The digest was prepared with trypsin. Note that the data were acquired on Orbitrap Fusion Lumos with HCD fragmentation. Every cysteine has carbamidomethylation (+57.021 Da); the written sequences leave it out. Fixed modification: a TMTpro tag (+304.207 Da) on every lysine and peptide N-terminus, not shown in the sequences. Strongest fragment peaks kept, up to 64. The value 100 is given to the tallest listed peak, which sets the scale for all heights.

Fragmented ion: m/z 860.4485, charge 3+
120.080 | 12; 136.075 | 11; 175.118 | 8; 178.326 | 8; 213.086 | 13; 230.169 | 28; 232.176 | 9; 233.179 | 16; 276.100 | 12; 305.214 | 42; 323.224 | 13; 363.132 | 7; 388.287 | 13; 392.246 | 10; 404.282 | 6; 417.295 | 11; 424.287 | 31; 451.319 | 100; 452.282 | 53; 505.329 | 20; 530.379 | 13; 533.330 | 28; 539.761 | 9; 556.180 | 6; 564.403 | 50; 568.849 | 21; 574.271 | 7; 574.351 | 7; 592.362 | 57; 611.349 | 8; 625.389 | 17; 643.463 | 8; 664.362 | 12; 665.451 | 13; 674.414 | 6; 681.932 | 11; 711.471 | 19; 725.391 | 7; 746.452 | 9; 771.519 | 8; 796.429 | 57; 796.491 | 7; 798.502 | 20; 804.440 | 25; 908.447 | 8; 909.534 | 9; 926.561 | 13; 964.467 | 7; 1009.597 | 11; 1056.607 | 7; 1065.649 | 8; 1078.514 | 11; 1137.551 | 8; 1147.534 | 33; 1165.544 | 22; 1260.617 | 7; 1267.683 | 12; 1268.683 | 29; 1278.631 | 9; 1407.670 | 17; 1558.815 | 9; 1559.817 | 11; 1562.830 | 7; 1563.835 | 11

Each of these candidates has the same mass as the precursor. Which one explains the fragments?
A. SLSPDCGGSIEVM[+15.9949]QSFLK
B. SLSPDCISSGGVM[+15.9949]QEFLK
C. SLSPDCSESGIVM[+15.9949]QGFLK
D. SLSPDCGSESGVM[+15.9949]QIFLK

SLSPDCGGSIEVM[+15.9949]QSFLK, labeled A.

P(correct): 99%
What each peak is:
immonium F: 120.080
internal PD: 213.086
internal M[+15.9949]Q: 276.100
tag ion: 305.214
internal M[+15.9949]QS: 363.132
b1: 392.246
y1: 451.319
b2: 505.329
y2: 564.403
b3-H2O: 574.351
b3: 592.362
y3: 711.471
y4: 798.502
b5: 804.440
y5-NH3: 909.534
y5: 926.561
b6: 964.467
y6-CH4SO: 1009.597
b8: 1078.514
a9: 1137.551
b9-H2O: 1147.534
b9: 1165.544
b10-H2O: 1260.617
b10: 1278.631
b11: 1407.670